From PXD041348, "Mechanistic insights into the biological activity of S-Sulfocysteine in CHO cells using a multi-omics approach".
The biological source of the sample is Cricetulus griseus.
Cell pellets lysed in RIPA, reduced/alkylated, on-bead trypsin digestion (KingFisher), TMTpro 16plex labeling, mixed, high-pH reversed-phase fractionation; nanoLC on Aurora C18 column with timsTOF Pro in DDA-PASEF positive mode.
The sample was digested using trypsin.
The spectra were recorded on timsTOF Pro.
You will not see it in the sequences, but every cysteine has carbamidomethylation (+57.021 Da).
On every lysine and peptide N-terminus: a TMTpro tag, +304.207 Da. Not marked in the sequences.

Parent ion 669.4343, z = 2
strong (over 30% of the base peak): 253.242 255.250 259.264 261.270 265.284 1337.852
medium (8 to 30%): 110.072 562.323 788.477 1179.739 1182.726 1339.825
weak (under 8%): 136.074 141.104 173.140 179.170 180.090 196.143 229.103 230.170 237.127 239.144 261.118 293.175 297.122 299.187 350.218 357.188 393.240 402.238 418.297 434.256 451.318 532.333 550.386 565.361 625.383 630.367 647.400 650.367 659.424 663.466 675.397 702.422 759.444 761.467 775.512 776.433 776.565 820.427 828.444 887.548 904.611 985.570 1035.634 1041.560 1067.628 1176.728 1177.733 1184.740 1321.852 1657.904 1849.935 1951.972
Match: EGALIVK
Estimated confidence: 90%
Chemical formula: C49[13C]14H110N10[15N]4O16
Calculated mass: 1336.8575 Da
Precursor error: -2.6 ppm
Explained intensity: 14%
Bonds covered: 4 of 6
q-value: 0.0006
Organism: Cricetulus griseus
Neutral mass: 1336.854 Da
Order not shown by the fragments: G2-L4
Identified fragments: {"434.256": "b1", "451.318": "y1", "550.386": "y2", "647.400": "a4", "663.466": "y3", "675.397": "b4", "788.477": "b5", "887.548": "b6", "904.611": "y6", "1337.852": "prec"}